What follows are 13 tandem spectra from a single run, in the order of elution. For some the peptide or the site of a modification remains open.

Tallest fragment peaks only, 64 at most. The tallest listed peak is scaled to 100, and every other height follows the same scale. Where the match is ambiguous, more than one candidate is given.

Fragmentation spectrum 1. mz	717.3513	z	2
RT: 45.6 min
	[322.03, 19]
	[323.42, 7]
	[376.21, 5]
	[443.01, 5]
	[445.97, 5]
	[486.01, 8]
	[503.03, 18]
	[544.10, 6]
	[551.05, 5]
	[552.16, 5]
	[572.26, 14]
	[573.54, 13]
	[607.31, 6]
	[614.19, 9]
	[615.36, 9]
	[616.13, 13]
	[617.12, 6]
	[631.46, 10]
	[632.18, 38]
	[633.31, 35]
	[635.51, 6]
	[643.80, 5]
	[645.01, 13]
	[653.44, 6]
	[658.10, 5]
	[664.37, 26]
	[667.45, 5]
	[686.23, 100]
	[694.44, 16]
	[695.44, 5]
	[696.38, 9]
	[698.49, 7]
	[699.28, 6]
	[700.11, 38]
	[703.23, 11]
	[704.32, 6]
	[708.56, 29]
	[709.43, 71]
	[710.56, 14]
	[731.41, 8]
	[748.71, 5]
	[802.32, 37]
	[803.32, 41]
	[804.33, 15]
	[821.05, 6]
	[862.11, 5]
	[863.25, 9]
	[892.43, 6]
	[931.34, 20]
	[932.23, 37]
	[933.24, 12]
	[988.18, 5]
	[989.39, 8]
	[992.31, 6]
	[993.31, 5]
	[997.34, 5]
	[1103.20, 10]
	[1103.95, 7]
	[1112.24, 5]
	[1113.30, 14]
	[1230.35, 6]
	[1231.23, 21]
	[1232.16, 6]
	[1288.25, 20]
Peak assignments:
y4: 445.97
y5 +G: 503.03
y6 +E: 632.18
b3 +[+229.1629]-NVE: 572.26
b4 +M: 703.23
b5 +V: 802.32
b6 +E: 931.34
b9 +GNQ: 1230.35
y5-NH3: 486.01
y6-H2O: 614.19
b4-NH3: 686.23
precursor-H2O^2+: 708.56
b4 13C: 704.32
Assignment: [+229.1629]-NVEMVEGNQGQ 0.99
Observed mass: 1432.688 Da; Order not fixed by the main ion series: N1-E3, N8-Q9, G10-Q11

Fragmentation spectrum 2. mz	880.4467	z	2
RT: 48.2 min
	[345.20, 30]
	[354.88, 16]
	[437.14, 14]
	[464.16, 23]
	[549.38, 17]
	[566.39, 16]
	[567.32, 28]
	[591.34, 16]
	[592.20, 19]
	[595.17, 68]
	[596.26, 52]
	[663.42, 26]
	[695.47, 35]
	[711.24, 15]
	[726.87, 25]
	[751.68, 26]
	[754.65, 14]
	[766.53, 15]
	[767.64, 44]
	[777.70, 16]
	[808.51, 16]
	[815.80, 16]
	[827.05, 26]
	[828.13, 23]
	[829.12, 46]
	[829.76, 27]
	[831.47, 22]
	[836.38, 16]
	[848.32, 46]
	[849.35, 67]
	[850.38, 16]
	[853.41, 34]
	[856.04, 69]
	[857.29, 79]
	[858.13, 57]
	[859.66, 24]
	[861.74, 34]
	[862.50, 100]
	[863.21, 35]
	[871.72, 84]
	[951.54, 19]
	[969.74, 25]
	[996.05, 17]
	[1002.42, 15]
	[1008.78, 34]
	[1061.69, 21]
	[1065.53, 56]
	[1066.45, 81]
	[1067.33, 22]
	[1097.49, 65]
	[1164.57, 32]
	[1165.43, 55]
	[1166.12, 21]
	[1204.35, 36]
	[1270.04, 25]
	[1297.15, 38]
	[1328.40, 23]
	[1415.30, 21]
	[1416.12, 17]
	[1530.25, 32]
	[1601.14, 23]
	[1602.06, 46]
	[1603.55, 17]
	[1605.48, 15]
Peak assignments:
y4: 591.34
y8: 1065.53
y9 +V: 1164.57
b5: 751.68
a3: 567.32
b7 or y7: 1008.78
Assignment: [+229.1629]-EHVVGTRC[+57.0215]QQC[+57.0215]R at M+1 0.25 or none of these 0.75
Observed mass: 1758.879 Da (M+1 peak)

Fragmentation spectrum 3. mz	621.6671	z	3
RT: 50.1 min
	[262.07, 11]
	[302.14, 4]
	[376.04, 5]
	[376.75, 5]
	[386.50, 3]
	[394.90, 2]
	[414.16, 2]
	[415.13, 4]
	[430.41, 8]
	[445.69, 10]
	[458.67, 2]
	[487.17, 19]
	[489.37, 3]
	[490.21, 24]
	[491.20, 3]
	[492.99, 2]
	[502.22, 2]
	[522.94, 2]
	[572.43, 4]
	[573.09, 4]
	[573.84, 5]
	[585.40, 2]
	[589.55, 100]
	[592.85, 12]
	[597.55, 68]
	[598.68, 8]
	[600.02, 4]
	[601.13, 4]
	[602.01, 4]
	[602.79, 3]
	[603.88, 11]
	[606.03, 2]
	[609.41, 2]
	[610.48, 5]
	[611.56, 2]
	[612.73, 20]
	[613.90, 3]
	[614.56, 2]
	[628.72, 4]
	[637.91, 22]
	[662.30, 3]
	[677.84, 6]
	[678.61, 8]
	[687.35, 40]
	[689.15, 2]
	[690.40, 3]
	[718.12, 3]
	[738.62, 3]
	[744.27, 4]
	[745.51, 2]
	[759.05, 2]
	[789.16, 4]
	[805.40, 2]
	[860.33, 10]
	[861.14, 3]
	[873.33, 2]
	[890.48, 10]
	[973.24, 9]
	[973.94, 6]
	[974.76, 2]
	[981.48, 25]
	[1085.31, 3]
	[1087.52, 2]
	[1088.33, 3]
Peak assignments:
y1 +K[+229.1629]: 376.04
y2 +N: 490.21
y3 +V: 589.55
y6 +N[+0.9840]GE: 890.48
y6^2+: 445.69
y7^2+ +L: 502.22
b2 +[+229.1629]-GQ: 415.13
b7: 860.33
b7^2+: 430.41
b8 +L: 973.24
b8^2+: 487.17
b9 +N[+0.9840]: 1088.33
b11^2+ +GE: 637.91
b12^2+ +V: 687.35
b13^2+ +N: 744.27
y6-NH3: 873.33
y2 13C: 491.20
b7 13C: 861.14
Assignment: [+229.1629]-GQESSAALN[+0.9840]GEVNK[+229.1629] 0.90
Observed mass: 1861.979 Da; Order not fixed by the main ion series: G1-Q2, E3-A7, G10-E11

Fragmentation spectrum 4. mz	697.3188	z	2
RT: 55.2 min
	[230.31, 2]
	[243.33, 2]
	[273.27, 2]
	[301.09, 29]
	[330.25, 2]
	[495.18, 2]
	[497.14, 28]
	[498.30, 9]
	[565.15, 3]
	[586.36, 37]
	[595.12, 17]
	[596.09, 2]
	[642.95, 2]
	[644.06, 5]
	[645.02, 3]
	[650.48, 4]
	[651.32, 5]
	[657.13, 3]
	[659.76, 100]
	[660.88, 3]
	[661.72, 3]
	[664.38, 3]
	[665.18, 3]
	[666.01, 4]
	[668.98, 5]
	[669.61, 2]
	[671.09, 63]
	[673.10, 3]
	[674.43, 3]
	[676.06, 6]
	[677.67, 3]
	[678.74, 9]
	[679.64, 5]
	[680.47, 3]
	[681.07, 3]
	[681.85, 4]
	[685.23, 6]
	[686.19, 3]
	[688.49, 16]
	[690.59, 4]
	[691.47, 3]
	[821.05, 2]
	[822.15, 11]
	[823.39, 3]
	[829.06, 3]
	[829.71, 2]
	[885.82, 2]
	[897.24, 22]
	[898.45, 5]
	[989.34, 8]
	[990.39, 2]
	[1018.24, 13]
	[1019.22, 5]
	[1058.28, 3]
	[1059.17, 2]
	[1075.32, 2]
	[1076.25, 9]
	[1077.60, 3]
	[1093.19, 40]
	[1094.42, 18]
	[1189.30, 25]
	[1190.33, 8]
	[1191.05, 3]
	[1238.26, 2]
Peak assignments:
y5: 565.15
y8 +N[+0.9840]GC[+57.0215]: 897.24
y10 +PV: 1093.19
b1 +[+229.1629]-A: 301.09
b3 +PV: 497.14
b6 +N[+0.9840]GC[+57.0215]: 829.06
b7 +C[+57.0215]: 989.34
b8 +S: 1076.25
b9 +L: 1189.30
y10-H2O: 1075.32
b4-NH3: 595.12
b5-H2O: 651.32
b8-H2O: 1058.28
b3 13C: 498.30
b4-NH3 13C: 596.09
b7 13C: 990.39
b9 13C: 1190.33
Assignment: [+229.1629]-APVN[+0.9840]GC[+57.0215]C[+57.0215]SLEG 0.95
Observed mass: 1392.623 Da; Order not fixed by the main ion series: P2-V3, N4-C6, E10-G11

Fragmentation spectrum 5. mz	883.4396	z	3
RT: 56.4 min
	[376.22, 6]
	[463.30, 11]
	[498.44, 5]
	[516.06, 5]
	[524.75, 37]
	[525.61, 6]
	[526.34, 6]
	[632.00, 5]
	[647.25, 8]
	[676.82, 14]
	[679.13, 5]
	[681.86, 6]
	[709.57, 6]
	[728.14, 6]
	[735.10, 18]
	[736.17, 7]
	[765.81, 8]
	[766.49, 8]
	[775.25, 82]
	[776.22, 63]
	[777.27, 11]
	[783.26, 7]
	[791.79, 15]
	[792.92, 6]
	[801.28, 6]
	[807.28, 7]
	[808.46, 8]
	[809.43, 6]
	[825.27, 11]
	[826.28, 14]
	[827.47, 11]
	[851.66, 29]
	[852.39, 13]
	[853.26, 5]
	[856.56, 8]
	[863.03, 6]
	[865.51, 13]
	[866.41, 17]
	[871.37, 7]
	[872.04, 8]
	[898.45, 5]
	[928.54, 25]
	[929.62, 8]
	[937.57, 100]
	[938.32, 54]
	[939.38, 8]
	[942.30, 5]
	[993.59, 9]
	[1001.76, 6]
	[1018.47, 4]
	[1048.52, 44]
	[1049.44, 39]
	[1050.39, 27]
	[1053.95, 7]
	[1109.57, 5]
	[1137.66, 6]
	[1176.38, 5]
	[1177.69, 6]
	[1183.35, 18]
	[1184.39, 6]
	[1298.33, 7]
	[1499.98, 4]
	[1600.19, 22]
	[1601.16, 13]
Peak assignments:
y1 +K[+229.1629]: 376.22
y2 +S: 463.30
y5 +STD: 766.49
y8 +PAN: 1048.52
y8^2+: 524.75
y16^2+: 937.57
y17^2+ +Q: 1001.76
b4: 647.25
b5 +Q: 775.25
b9: 1183.35
y16-H2O^2+: 928.54
b13-H2O^2+: 791.79
b9 13C: 1184.39
Assignment: [+229.1629]-NDTSQPPTLN[+0.9840]SSQPANSTDSK[+229.1629] 0.50 or [+229.1629]-NDTSQPPTLNSSQ[+0.9840]PANSTDSK[+229.1629] 0.40
The doubt is over which residue is modified.
Observed mass: 2647.297 Da

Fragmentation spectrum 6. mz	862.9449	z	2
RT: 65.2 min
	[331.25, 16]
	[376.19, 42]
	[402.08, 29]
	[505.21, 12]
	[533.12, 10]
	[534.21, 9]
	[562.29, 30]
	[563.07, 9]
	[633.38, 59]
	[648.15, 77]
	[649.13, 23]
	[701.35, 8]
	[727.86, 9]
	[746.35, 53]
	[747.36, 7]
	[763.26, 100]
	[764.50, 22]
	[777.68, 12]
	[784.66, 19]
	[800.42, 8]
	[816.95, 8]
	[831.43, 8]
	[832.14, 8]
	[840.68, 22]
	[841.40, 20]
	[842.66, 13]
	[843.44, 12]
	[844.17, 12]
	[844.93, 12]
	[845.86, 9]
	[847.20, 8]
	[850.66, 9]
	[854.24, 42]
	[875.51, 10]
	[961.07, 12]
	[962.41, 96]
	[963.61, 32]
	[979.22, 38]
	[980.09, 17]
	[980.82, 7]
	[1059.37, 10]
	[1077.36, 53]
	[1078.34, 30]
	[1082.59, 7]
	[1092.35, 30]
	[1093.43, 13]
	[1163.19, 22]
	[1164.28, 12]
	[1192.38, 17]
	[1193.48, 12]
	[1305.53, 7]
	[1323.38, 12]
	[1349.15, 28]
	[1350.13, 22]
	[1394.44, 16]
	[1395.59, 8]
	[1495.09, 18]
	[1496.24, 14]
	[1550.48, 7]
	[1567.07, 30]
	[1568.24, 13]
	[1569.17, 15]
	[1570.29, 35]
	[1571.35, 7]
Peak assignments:
y1 +K[+229.1629]: 376.19
y3 +GE: 562.29
y4 +A: 633.38
y5 +I: 746.35
y6 +E: 875.51
y7 +S: 962.41
y8 +N[+0.9840]: 1077.36
y9 +D: 1192.38
y10 +M: 1323.38
y11 +A: 1394.44
b1 +[+229.1629]-T: 331.25
b2 +A: 402.08
b3 +M: 533.12
b4 +D: 648.15
b5 +N[+0.9840]: 763.26
b7 +SE: 979.22
b8 +I: 1092.35
y8-H2O: 1059.37
y10-H2O: 1305.53
b6-H2O: 832.14
y2 or a3: 505.21
precursor-H2O^2+: 854.24
b4 13C: 649.13
y5 13C: 747.36
b7 13C: 980.09
y8 13C: 1078.34
b8 13C: 1093.43
y9 13C: 1193.48
y11 13C: 1395.59
Assignment: [+229.1629]-TAMDN[+0.9840]SEIAGEK[+229.1629] 0.99
Observed mass: 1723.875 Da; Order not fixed by the main ion series: G10-E11

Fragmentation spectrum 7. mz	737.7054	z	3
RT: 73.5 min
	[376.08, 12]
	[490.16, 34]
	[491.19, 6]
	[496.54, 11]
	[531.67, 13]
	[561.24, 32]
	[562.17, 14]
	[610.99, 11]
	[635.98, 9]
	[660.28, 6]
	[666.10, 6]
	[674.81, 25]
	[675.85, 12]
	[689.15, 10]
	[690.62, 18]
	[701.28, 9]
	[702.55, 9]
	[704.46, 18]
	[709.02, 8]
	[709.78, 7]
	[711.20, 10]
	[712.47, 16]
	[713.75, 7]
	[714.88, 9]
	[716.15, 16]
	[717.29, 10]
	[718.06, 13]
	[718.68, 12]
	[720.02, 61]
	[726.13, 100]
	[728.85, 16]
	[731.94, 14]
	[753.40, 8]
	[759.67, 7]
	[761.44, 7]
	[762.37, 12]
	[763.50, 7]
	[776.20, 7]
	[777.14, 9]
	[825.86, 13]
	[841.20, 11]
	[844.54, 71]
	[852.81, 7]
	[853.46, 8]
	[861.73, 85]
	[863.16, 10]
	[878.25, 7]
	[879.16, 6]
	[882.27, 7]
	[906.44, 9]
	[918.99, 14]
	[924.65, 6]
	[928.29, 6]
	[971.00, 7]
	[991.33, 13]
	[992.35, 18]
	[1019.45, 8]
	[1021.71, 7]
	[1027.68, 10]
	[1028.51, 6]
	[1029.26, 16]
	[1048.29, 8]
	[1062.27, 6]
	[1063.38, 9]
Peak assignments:
y1 +K[+229.1629]: 376.08
y2 +N: 490.16
y3 +A: 561.24
y4 +Q: 689.15
y5 +S: 776.20
y10^2+: 610.99
b5: 878.25
b6 +I: 991.33
b7 +A: 1062.27
b10^2+ +NN[+0.9840]G: 674.81
b11^2+ +S: 718.06
b13^2+ +SQ: 825.86
b14^2+ +A: 861.73
y6 or y14^2+: 863.16
precursor-H2O^3+: 731.94
y2 13C: 491.19
y3 13C: 562.17
Assignment: [+229.1629]-QEEFDIANN[+0.9840]GSSQANK[+229.1629] 0.75 or [+229.1629]-QEEFDIAN[+0.9840]NGSSQANK[+229.1629] 0.15
The doubt is over which residue is modified.
Observed mass: 2210.094 Da

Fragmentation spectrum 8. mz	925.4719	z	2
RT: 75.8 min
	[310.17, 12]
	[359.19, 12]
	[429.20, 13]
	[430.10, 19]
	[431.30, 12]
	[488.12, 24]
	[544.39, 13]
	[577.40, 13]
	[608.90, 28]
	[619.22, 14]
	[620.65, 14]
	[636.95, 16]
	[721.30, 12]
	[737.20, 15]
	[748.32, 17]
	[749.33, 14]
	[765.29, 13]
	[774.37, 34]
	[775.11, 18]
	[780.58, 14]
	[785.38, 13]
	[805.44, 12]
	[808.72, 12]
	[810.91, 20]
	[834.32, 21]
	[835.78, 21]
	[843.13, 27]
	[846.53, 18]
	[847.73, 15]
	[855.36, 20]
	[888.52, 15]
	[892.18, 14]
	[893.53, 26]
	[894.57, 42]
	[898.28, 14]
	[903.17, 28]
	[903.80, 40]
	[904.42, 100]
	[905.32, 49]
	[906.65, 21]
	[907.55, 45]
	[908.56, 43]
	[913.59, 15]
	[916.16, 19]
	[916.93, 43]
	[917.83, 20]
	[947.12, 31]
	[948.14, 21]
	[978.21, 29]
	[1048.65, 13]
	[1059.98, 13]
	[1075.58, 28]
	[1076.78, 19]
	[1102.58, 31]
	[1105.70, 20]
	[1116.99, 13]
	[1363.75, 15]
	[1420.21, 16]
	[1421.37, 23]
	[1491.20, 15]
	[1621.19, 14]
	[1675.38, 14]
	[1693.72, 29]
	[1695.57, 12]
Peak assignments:
y4: 430.10
y8: 774.37
y11 +SLQ: 1102.58
b2 +[+229.1629]-EE: 488.12
b3 +M: 619.22
b5 +QS: 834.32
b6 +L: 947.12
b7 +Q: 1075.58
b1 or y3: 359.19
precursor-H2O^2+: 916.16
precursor-NH3^2+: 916.93
b6 13C: 948.14
Assignment: [+229.1629]-EEMQSLQGGTEAIAR at M+1 0.50 or none of these 0.50
Observed mass: 1848.929 Da (M+1 peak)

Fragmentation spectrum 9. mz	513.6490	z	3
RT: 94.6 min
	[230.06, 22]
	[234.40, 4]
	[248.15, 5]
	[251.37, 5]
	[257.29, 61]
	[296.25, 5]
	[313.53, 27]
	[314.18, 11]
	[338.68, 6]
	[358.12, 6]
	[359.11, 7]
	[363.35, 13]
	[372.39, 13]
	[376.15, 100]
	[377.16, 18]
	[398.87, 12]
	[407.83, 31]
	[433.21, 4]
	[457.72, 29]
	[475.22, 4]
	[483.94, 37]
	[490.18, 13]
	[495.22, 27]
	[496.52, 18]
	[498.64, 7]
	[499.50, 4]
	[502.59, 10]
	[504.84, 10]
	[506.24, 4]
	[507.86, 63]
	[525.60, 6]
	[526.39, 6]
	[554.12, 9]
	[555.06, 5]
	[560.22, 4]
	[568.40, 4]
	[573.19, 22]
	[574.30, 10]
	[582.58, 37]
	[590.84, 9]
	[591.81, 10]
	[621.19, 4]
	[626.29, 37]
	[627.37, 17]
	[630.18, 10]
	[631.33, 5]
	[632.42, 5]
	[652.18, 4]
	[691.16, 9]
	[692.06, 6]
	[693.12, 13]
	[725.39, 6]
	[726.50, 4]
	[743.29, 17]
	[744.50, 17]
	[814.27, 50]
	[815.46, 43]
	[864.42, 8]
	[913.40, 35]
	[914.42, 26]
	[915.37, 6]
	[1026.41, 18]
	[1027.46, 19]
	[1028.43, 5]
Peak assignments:
y1 +K[+229.1629]: 376.15
y2^2+ +H: 257.29
y3 +L: 626.29
y3^2+: 313.53
y4 +V: 725.39
y7^2+ +GIA: 483.94
y9^2+ +VN[+0.9840]: 590.84
b3 +[+229.1629]-EVN[+0.9840]: 573.19
b4 +G: 630.18
b5 +I: 743.29
b5^2+: 372.39
b6 +A: 814.27
b6^2+: 407.83
b7 +V: 913.40
b7^2+: 457.72
b8 +L: 1026.41
b9^2+ +H: 582.58
y1-H2O: 358.12
y2-H2O: 495.22
b8-H2O^2+: 504.84
y4^2+ or b5-H2O^2+: 363.35
y5^2+ or b6-H2O^2+: 398.87
precursor-H2O^3+: 507.86
y1 13C: 377.16
b3 13C: 574.30
y3 13C: 627.37
b4 13C: 631.33
Assignment: [+229.1629]-EVN[+0.9840]GIAVLHK[+229.1629] 0.98
Observed mass: 1537.925 Da; Order not fixed by the main ion series: V2-N3

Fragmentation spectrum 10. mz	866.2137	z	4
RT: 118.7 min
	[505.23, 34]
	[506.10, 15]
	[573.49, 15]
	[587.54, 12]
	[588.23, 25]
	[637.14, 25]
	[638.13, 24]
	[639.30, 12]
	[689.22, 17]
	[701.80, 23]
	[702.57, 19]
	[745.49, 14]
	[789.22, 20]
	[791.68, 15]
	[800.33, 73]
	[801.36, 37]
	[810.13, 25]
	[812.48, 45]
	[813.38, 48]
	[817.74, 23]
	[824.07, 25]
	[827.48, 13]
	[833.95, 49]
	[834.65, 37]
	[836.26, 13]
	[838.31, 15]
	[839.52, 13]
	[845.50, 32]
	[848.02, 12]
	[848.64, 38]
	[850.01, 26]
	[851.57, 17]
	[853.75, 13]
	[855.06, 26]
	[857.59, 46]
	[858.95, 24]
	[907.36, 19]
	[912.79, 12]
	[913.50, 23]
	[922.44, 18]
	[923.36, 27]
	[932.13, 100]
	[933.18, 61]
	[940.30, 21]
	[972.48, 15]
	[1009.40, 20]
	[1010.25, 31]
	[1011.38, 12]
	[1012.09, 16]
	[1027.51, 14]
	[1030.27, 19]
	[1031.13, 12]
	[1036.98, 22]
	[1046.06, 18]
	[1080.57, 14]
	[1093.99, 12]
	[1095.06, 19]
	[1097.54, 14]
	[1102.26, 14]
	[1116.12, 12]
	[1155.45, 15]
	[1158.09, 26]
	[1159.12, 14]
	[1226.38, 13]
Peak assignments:
y7: 1009.40
y7^2+: 505.23
y12^2+: 800.33
y13^2+ +D: 857.59
y16^2+ +SEE: 1030.27
b1 +[+229.1629]-K[+229.1629]: 587.54
b9^2+: 745.49
b10^2+ +E: 810.13
b12^2+ +ED: 932.13
b14^2+ +PI: 1036.98
b16^2+ +LE: 1158.09
Assignment: [+229.1629]-K[+229.1629]TEEVEVESEEDPILEHPPENPVK[+229.1629] at M+1 0.85 or none of these 0.15
Observed mass: 3460.826 Da (M+1 peak); Order not fixed by the main ion series: T2-E8, P13-I14, L15-E16, P18-K24

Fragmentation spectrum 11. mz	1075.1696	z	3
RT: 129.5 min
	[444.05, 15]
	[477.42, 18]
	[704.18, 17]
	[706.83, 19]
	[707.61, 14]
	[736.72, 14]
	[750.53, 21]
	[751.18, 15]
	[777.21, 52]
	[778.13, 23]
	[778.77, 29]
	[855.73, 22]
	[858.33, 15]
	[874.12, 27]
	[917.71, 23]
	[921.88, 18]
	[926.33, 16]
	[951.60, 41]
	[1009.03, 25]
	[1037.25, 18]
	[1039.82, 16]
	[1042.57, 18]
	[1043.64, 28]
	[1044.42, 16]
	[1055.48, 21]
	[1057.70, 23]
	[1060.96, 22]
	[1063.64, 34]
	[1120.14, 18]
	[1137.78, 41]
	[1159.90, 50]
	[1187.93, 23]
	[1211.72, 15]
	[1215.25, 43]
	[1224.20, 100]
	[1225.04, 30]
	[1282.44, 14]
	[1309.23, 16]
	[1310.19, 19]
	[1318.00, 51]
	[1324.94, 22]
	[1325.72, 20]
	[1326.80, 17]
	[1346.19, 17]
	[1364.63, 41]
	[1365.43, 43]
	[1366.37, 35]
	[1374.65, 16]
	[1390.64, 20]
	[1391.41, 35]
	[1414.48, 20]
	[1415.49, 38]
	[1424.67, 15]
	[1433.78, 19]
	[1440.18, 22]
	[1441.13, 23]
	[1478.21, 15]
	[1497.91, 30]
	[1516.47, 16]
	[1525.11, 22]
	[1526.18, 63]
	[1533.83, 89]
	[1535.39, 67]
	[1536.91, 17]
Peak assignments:
y2 +TK[+229.1629]: 477.42
y4 +NI: 704.18
y10: 1391.41
y18^2+: 1159.90
y19^2+ +E: 1224.20
y21^2+ +SD: 1324.94
y22^2+ +M: 1390.64
y23^2+ +V: 1440.18
b2 +[+229.1629]-DV: 444.05
b5 +MSD: 777.21
b10: 1364.63
b16^2+: 1009.03
b18^2+ +QE: 1137.78
b21^2+ +FVN: 1318.00
b23^2+ +IT: 1424.67
b23-H2O^2+: 1415.49
b5 13C: 778.13
Assignment: [+229.1629]-DVMSDETNNEETESPSQEFVNITK[+229.1629] + a sodium ion in place of a proton (+21.982 Da) (site open) 0.35 or none of these 0.65
Observed mass: 3222.487 Da

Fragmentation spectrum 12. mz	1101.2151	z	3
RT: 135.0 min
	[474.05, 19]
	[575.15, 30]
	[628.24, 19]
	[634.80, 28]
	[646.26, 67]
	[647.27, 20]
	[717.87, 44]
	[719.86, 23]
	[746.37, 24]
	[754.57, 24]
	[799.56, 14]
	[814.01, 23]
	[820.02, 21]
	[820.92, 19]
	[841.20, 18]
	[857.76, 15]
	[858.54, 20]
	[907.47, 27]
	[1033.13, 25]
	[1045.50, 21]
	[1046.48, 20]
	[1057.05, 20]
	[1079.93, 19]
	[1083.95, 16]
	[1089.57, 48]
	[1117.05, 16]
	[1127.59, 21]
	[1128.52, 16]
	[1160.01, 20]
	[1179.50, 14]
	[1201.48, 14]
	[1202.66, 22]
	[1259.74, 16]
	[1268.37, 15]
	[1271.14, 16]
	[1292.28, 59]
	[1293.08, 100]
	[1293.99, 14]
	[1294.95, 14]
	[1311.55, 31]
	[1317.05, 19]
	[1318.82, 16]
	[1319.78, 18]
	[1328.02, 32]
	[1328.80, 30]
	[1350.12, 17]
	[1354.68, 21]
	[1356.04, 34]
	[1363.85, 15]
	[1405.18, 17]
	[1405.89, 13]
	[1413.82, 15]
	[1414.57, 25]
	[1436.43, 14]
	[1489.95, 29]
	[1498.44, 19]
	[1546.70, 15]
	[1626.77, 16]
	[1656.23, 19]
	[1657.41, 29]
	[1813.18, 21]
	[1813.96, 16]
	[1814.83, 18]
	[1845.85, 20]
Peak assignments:
y4: 474.05
y5 +T: 575.15
y6 +A: 646.26
y10: 1045.50
y12 +GV: 1201.48
y23^2+: 1117.05
b5: 841.20
b15^2+: 857.76
b24^2+: 1293.08
b25^2+ +A: 1328.02
b26^2+ +A: 1363.85
y6-H2O: 628.24
y11-NH3: 1127.59
y17-H2O^2+: 814.01
b26-H2O^2+: 1354.68
b27-H2O^2+: 1405.18
b9-H2O or b22^2+: 1179.50
y14-NH3 or b27^2+: 1414.57
y6 13C: 647.27
Assignment: [+229.1629]-SFDYVNGGQASTSIGVGTEGVTNLAATNANR at M+1 0.45 or [+229.1629]-SFDYVN[+0.9840]GGQASTSIGVGTEGVTNLAATNANR 0.30 or [+229.1629]-SFDYVNGGQASTSIGVGTEGVTN[+0.9840]LAATNANR 0.10 or none of these 0.15
Either deamidation, or the instrument picked a heavier isotope.
Observed mass: 3300.623 Da (M+1 peak)

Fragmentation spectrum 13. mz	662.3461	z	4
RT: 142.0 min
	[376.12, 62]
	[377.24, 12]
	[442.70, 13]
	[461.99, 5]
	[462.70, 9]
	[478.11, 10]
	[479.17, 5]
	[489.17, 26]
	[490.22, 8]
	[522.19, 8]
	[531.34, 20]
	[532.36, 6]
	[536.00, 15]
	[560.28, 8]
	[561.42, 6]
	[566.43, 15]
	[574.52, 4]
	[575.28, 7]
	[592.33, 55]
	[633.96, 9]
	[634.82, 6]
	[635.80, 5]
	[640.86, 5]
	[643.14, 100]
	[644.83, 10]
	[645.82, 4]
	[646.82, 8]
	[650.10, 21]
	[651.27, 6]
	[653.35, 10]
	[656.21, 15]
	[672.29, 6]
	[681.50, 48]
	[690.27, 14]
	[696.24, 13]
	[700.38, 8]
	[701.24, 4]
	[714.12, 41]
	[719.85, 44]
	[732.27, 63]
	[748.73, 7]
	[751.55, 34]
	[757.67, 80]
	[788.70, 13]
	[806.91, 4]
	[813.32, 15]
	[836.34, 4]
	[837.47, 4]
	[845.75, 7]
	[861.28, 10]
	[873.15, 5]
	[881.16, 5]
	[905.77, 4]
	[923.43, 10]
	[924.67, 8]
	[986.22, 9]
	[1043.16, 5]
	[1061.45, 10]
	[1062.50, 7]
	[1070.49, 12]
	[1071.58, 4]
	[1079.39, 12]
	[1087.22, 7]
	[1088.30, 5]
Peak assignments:
y1 +K[+229.1629]: 376.12
y2 +L: 489.17
y3 +A: 560.28
y8^2+: 566.43
y10^2+ +DD: 681.50
y11^2+ +T: 732.27
y12^2+ +L: 788.70
y13^2+ +D: 845.75
b6: 813.32
b9 +AAD: 1070.49
b10^2+ +L: 592.33
b13^2+ +TDD: 757.67
b19^2+: 1079.39
b11-H2O^2+: 633.96
b13-H2O^2+: 748.73
b4 or b11^2+: 643.14
y1 13C: 377.24
y2 13C: 490.22
b9 13C: 1071.58
Assignment: [+229.1629]-IGNEGLAADLTDDPDTEEALK[+229.1629] at M+1 0.99
Observed mass: 2645.355 Da (M+1 peak); Order not fixed by the main ion series: I1-L6, P14-E18

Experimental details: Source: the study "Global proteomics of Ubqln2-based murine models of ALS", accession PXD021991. The study's record names Homo sapiens and Mus musculus. Sample conditions: material: hippocampus; tmt channels: Ubqln2 knockout and wild type littermates mixed; method: TMT10-plex SPS-MS3, Orbitrap Fusion; fraction: 6. Proteins were cut into peptides with trypsin. Fragmentation: CID. Fragments were measured at unit resolution, so match them within 0.5 m/z.